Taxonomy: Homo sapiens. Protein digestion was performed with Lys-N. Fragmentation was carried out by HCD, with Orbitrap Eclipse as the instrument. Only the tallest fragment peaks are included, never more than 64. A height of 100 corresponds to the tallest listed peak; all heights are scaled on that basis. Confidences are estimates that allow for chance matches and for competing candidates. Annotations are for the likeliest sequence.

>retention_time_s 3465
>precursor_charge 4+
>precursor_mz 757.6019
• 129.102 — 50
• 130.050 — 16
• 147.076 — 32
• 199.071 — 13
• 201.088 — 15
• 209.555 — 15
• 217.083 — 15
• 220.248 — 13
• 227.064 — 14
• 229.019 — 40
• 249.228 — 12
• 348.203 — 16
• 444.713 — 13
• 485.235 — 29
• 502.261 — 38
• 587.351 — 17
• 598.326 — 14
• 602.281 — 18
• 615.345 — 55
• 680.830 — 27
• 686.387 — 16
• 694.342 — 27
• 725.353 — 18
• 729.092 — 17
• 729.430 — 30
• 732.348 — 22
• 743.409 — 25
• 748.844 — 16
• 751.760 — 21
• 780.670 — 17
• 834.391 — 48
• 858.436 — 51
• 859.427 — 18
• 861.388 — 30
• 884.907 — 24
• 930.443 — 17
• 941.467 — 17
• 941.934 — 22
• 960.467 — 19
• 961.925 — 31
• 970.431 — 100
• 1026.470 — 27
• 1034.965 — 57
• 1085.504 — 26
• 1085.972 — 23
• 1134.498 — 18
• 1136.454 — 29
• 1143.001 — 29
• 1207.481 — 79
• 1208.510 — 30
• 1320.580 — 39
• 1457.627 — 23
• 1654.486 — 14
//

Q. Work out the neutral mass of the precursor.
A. That works out to 3026.378 Da: (m/z − 1.00728) × 4.

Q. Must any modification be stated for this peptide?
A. Yes. The peptide carries the following: carbamidomethylation on C19.

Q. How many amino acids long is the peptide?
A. A total of 27 residues.

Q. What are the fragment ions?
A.
199.07	internal DT-18
201.09	y2-18
217.08	internal DT
348.20	internal PLH
485.24	b5-17
502.26	b5
587.35	a6
598.33	b6-17
615.35	b6
680.83	b13(2+)
732.35	y6
743.41	b7
834.39	y14(2+)
858.44	b8
861.39	y7
884.91	y15(2+)
941.47	b9-18
941.93	y16(2+)
961.93	y17-17(2+)
970.43	y17(2+)
1026.47	y18-17(2+)
1034.97	y18(2+)
1085.50	y19(2+)
1134.50	y20-17(2+)
1136.45	y9
1143.00	y20(2+)
1207.48	y10
1320.58	y11
1457.63	y12

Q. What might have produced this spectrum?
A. KASTNIQDTEGNTPLHLAC[+57.0215]DEERVEEA (0.99)

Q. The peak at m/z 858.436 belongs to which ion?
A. m/z 858.436 is labelled b8, which refers to the first 8 residues (KASTNIQD), charge 1+.